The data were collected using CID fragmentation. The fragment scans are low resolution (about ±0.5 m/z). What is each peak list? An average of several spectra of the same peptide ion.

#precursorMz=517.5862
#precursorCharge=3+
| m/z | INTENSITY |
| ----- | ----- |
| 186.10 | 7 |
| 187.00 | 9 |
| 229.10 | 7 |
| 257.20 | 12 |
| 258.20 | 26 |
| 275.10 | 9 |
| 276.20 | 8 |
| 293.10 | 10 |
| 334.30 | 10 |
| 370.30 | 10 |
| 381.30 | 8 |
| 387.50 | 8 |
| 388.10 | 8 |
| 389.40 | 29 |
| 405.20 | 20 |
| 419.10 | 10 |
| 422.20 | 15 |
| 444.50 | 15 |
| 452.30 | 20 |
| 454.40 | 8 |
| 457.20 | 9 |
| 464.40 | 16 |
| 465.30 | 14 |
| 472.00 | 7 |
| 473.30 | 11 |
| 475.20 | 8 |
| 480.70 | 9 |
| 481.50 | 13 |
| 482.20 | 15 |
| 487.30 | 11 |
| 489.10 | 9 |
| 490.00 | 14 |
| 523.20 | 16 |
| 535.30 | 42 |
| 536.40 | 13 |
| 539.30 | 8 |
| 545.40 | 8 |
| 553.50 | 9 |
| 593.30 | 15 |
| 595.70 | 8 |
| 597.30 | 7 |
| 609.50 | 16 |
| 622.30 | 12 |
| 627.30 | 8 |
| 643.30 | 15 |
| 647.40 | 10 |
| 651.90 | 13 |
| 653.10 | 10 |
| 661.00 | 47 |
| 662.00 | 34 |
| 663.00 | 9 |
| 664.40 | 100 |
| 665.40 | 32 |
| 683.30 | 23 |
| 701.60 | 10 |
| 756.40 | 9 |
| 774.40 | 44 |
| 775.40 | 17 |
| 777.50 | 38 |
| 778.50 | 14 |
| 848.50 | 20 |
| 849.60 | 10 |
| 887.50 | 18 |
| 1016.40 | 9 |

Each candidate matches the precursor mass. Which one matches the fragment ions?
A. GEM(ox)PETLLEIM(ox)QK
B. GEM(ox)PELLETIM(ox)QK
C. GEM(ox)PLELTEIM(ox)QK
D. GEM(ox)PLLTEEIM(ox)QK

GEM(ox)PETLLEIM(ox)QK (A). b and y ions matched to peaks: 14 for A, 8 for B, 10 for C and 10 for D.

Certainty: 0.99
Fragment assignments:
y2	275.10
y3	422.20
y4	535.30
y5	664.40
y6	777.50
y6++	389.40
y10++	609.50
b3	334.30
b7	774.40
b8	887.50
b8++	444.50
y2-H2O	257.20
y2-NH3	258.20
y3-NH3	405.20
y5-NH3	647.40
b6-H2O	643.30
b7-H2O	756.40
y4 iso1	536.40
y5 iso1	665.40
b7 iso1	775.40
y6 iso1	778.50